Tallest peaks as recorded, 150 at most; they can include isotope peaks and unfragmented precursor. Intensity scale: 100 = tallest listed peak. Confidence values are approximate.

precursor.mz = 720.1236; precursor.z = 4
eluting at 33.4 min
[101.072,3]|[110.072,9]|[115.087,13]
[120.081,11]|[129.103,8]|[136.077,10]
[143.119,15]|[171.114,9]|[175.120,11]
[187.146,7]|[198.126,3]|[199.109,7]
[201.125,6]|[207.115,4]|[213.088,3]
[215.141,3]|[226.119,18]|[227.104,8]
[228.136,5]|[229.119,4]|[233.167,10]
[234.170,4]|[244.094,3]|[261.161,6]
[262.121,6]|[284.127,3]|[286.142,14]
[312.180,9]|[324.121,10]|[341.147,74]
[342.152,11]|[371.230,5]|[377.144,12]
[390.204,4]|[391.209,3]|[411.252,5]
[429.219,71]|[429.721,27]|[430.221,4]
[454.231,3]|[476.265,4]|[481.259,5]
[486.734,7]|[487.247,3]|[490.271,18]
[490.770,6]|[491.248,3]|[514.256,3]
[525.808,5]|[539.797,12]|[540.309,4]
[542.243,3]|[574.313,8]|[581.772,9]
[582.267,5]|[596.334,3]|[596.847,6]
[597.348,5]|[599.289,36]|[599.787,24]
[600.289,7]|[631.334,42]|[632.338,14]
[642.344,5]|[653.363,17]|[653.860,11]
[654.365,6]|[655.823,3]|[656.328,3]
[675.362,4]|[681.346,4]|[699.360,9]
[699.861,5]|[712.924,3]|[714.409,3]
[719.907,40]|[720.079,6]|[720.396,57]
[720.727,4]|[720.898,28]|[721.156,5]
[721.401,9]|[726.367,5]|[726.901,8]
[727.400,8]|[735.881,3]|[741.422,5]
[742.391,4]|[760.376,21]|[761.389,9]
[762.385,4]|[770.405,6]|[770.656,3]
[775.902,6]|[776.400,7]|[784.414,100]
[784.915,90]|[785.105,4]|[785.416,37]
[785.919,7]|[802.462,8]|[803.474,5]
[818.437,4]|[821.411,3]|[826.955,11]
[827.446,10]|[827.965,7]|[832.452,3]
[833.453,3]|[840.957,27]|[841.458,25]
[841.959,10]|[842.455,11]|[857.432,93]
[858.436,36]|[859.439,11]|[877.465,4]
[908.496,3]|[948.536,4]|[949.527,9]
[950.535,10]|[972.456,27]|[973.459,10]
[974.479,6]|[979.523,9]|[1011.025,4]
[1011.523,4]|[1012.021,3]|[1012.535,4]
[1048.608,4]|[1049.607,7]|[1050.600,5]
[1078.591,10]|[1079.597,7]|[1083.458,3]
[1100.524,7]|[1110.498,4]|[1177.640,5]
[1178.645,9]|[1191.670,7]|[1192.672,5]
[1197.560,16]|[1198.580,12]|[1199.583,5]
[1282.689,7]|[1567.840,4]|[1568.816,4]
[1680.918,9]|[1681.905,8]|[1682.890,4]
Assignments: 175.120 (y1 +R), 312.180 (y2 +H), 411.252 (y3 +V), 574.313 (y4 +Y), 631.334 (y5 +G), 760.376 (y6 +E), 857.432 (y7 +P), 429.219 (y7^2), 972.456 (y8 +D), 486.734 (y8^2), 1100.524 (y9 +Q), 1197.560 (y10 +P), 599.289 (y10^2), 655.823 (y11^2 +I), 171.114 (b2 +GL), 286.142 (b3 +D), 514.256 (b5 +ID), 642.344 (b6 +K), 741.422 (b7 +V), 979.523 (b9 +TH), 490.271 (b9^2), 1078.591 (b10 +V), 539.797 (b10^2), 1191.670 (b11 +I), 596.334 (b11^2), 653.363 (b12^2 +N), 726.901 (b13^2 +F), 1567.840 (b14 +D), 784.414 (b14^2), 1680.918 (b15 +I), 840.957 (b15^2), 1011.025 (b18^2 +PQD), 542.243 (y9-17^2), 481.259 (b9-18^2), 775.902 (b14-17^2), 832.452 (b15-17^2), 143.119 (a2), 1050.600 (a10), 198.126 (internal-PQ-28), 199.109 (internal-PE-28), 201.125 (internal-VT), 213.088 (internal-DP), 226.119 (internal-PQ), 227.104 (internal-PE), 228.136 (internal-IN), 229.119 (internal-LD), 244.094 (internal-QD), 262.121 (internal-NF), 284.127 (internal-PEG), 341.147 (internal-PQD), 454.231 (internal-DIPQ), 101.072 (imm Q), 110.072 (imm H), 120.081 (imm F), 136.077 (imm Y), 342.152 (internal-PQD+i), 429.721 (y7^2+i), 430.221 (y7^2+2i), 490.770 (b9^2+i), 599.787 (y10^2+i), 600.289 (y10^2+2i), 632.338 (y5+i), 653.860 (b12^2+i), 654.365 (b12^2+2i), 656.328 (y11^2+i), 727.400 (b13^2+i), 776.400 (b14-17^2+i), 784.915 (b14^2+i), 785.416 (b14^2+2i), 785.919 (b14^2+3i), 841.458 (b15^2+i), 841.959 (b15^2+2i), 842.455 (b15^2+3i), 858.436 (y7+i), 859.439 (y7+2i), 973.459 (y8+i), 1011.523 (b18^2+i), 1012.021 (b18^2+2i), 1079.597 (b10+i), 1192.672 (b11+i)
Rank 1: GLDIDKVTHVINFDIPQDPEGYVHR
Match probability: 99%
Close rivals: none
Formula: C129H197N35O40 | Theoretical neutral mass: 2876.4457 Da | Intensity explained: 71% | Bond coverage: 21 of 24 | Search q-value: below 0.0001 | Protein: ATP-dependent RNA helicase CshA (DEACI_0370, A0A8S0Y3W4) | Measured neutral mass: 2876.465 Da

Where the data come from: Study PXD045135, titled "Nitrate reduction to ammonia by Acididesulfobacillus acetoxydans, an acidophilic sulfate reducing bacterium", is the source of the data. The sample derives from Acididesulfobacillus acetoxydans. Conditions of this sample: strain: DSM 29876; material: cells; medium: anoxic basal medium with glycerol and yeast extract; time: mid-exponential phase; treatment: nitrate as electron acceptor (20 mM nitrate). Proteins were digested with trypsin. Fragmentation by HCD; spectra measured on Orbitrap Exploris 480.